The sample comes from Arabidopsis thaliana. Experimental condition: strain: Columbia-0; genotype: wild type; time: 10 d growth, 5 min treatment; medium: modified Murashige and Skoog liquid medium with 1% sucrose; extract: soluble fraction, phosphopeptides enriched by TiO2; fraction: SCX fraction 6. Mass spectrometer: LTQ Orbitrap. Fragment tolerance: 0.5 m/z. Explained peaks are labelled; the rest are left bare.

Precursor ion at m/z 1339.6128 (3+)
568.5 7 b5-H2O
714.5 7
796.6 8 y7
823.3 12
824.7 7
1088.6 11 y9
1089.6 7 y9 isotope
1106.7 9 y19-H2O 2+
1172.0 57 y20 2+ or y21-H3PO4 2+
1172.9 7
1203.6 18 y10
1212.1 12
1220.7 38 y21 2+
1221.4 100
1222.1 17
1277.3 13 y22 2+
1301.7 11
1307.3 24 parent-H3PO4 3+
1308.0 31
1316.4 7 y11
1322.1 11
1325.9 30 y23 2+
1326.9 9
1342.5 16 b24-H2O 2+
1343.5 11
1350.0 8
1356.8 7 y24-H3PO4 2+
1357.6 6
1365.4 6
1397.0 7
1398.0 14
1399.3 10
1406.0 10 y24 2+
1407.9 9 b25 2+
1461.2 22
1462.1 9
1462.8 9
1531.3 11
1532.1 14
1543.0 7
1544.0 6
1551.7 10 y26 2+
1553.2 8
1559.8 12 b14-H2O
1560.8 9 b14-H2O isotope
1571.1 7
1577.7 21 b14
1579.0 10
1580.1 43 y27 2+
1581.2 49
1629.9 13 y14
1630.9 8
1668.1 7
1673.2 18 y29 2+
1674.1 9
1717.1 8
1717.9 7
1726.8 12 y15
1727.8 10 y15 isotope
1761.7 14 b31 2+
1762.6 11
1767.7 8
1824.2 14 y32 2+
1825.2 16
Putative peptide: EQLNTSSVGYQC(+57.02)PIPIEM(+15.99)VKPLAEIDYEGQDGS(+79.97)PR
Confidence: 0.95
PTMs: carbamidomethylation on C12, oxidation on M18 and phosphorylation on S33
Chemical formula: C169H267N44O63PS2
Theoretical neutral mass: 4015.8221 Da
Explained intensity: 47%
Cleavages seen: 15 of 34
Order not shown by the fragments: E1-L3, N4-S6, S7-V8, Y10-Q11, P15-K20, L22-E24, Y27-E28, G29-D31, G32-R35